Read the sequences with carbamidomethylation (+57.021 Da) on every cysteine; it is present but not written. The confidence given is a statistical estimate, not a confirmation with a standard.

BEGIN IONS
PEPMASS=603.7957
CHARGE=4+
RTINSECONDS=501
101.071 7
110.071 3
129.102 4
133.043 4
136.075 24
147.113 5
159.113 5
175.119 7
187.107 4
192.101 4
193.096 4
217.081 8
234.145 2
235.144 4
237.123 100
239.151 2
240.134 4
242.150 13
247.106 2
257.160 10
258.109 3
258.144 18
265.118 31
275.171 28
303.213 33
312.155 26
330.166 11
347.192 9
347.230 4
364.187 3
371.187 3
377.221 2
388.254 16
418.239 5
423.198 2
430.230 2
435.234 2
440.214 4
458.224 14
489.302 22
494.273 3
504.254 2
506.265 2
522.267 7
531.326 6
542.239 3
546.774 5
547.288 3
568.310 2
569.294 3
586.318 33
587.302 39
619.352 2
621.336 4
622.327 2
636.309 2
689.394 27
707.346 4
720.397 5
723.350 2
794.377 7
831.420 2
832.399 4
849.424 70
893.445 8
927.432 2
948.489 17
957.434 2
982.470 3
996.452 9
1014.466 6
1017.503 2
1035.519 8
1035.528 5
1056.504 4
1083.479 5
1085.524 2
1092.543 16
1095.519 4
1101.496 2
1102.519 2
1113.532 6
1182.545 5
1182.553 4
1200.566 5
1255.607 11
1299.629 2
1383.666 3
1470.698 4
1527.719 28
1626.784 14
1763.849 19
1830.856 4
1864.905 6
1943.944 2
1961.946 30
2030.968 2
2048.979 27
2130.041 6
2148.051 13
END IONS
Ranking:
#1 TYVSPTHVGSGAYGSVCSAIDKR - 99%
Formula: C103H162N30O35S
Calculated mass: 2411.1540 Da
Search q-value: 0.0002
Peak labels: {"a2": 237.123, "y7": 849.424, "y2": 303.213, "b2": 265.118, "y19": 1961.946, "y15": 1527.719, "y20": 2048.979, "y6": 689.394, "immonium Y": 136.075, "y17": 1763.849, "y8": 948.489, "y10": 1092.543, "y16": 1626.784, "y21": 2148.051, "y11": 1255.607, "y4-18^2+": 257.160, "y1": 175.119, "y4": 531.326, "y21-18": 2130.041, "y18": 1864.905, "y3": 418.239, "y10^2+": 546.774, "y9": 1035.528, "VS-28 internal": 159.113, "y7-17": 832.399, "y14": 1470.698, "immonium C(cam)": 133.043, "VS internal": 187.107, "immonium H": 110.071, "b3": 364.187, "y13": 1383.666, "y19-18": 1943.944, "y9-18": 1017.503, "SPTH internal": 423.198, "y20-18": 2030.968, "b2-18": 247.106, "PTHV internal": 435.234, "y7-18": 831.420}

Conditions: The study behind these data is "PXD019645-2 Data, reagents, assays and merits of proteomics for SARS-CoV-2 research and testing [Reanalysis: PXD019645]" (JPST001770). Digestion protease: trypsin. Acquisition was done on Orbitrap Fusion Lumos.